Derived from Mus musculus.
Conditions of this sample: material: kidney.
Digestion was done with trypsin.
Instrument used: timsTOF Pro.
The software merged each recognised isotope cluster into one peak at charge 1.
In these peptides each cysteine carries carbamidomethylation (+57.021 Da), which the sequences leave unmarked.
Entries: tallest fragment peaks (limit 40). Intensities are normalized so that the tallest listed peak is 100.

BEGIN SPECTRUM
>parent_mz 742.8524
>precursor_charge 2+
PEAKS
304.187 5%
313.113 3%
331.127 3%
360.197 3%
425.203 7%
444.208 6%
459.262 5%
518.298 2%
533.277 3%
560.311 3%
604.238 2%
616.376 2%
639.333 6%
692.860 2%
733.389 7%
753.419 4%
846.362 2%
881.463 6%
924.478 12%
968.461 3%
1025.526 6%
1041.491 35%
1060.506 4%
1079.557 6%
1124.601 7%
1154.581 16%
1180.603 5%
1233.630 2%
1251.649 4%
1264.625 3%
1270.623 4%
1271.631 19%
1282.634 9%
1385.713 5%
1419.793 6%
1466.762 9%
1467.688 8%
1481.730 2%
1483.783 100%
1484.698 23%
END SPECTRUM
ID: DSQICELK(hib)YDK (very likely)
Formula: C63H101N15O24S; Calculated mass: 1483.6865 Da; Mass error: +2.5 ppm; Explained intensity: 35%; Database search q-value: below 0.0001; From protein: Mesencephalic astrocyte-derived neurotrophic factor (Manf, Q9CXI5); Residues: 110-120; Organism: Mus musculus; Observed mass: 1483.690 Da
Peak assignments:
313.11: b3-H2O
331.13: b3
425.20: y3
444.21: b4
604.24: b5
639.33: y4
846.36: b7
881.46: y6
1041.49: y7
1060.51: b8
1154.58: y8
1264.63: y9-H2O
1282.63: y9
1484.70: p